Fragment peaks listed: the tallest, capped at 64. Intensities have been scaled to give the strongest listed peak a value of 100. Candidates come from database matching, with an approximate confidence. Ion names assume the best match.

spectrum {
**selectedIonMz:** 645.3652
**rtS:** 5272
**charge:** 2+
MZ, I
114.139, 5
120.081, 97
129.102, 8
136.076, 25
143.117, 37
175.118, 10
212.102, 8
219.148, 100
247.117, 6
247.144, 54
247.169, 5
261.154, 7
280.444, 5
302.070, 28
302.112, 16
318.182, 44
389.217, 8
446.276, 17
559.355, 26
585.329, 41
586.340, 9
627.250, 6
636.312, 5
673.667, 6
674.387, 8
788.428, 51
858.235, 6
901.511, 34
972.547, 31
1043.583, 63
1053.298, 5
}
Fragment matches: 120.081 -> F immonium; 175.118 -> y1; 219.148 -> a2; 247.144 -> b2; 318.182 -> b3; 389.217 -> b4; 446.276 -> y4; 559.355 -> y5; 674.387 -> y6; 788.428 -> y7; 901.511 -> y8; 972.547 -> y9; 1043.583 -> y10
Call: FVAALNDLGTIR
Assignment confidence: almost certain
Modifications: none; Molecular formula: C58H96N16O17; Monoisotopic mass: 1288.7139 Da; Share of listed intensity explained: 70%; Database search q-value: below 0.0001; Residues whose order the peaks leave open: F1-V2, G9-I11

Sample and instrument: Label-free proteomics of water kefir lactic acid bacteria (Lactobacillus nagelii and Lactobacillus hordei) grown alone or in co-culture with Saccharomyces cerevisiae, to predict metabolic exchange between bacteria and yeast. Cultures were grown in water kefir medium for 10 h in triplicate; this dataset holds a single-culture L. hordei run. Experimental condition: organism: Liquorilactobacillus hordei; strain: TMW 1.1822; material: whole culture cells; treatment: none (single culture); time: 10 hour; medium: water kefir medium. Peptides were produced with trypsin as the protease. Note that the data were acquired on Q Exactive HF with HCD fragmentation.